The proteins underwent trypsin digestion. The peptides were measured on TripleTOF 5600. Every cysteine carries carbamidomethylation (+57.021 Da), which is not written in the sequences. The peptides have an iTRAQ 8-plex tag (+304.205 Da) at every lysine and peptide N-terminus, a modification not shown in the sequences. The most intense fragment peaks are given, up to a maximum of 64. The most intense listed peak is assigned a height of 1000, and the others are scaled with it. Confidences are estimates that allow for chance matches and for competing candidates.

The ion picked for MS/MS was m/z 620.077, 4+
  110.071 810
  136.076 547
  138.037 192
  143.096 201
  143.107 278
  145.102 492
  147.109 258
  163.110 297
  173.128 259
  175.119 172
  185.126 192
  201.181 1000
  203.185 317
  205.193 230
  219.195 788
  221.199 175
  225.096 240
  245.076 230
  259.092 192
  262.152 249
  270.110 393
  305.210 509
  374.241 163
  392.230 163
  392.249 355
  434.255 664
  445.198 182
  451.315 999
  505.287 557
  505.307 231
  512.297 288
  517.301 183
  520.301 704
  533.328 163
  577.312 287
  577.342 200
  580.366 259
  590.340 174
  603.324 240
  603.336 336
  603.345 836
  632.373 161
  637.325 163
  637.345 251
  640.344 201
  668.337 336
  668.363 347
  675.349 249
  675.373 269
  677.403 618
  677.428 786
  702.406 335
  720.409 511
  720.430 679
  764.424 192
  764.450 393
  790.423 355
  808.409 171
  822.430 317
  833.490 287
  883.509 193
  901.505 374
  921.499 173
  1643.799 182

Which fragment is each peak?
451.315: y1+, 580.366: y2+, 677.403: y3+, 764.450: y4+, 901.505: y5+, 392.249: b1+, 520.301: b2+, 720.430: b4+, 833.490: b5+, 883.509: y5-H2O+, 603.345: b3-H2O+, 702.406: b4-H2O+, 110.071: immonium H, 305.210: tag ion

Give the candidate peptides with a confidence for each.
SQTVIAETVDEVHSPEK (confidence 99%)

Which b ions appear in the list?
b1, b2, b4 and b5.

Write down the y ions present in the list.
y1, y2, y3, y4 and y5.

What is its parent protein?
Uncharacterized protein (Ahy_A09g045038, A0A445BLD8), residues 463 to 479; number of other genes with the same peptide: 2.